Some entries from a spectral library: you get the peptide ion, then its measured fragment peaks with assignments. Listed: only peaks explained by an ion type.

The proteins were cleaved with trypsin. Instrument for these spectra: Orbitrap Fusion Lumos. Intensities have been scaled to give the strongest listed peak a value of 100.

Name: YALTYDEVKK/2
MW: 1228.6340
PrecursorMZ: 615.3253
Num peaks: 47
129.102 43 y1-H2O+
130.086 9 y1-NH3+
136.076 100 Y immonium
147.113 20 y1+
157.133 16 internal-AL-CO
185.129 10 internal-AL
187.144 12 internal-LT-CO
197.129 5 internal-LT-H2O
201.124 9 internal-EV-CO
207.113 88 a2+
215.139 15 internal-LT
228.171 4 internal-VK
229.119 8 internal-EV
235.108 85 b2+
237.124 3 internal-TY-CO
245.077 6 internal-DE
247.109 3 internal-TY-H2O
257.198 5 y2-H2O+
265.119 6 internal-TY
275.208 26 y2+
279.099 3 internal-YD
286.178 2 internal-ALT
344.146 7 internal-DEV
348.193 6 b3+
374.277 12 y3+
380.148 5 internal-TYD
408.141 10 internal-YDE
431.232 4 b4-H2O+
441.733 8 y7++
449.238 2 b4+
489.267 4 y8-H2O++
493.227 4 internal-LTYD
498.275 13 y8++
503.321 12 y4+
507.210 8 internal-YDEV
509.190 14 internal-TYDE
524.788 4 y9-H2O++
533.797 3 y9++
606.323 5 parent-H2O++
618.348 19 y5+
781.411 55 y6+
864.446 5 y7-H2O+
882.460 88 y7+
977.535 7 y8-H2O+
995.545 70 y8+
1048.567 5 y9-H2O+
1066.582 32 y9+
Conf.: 99%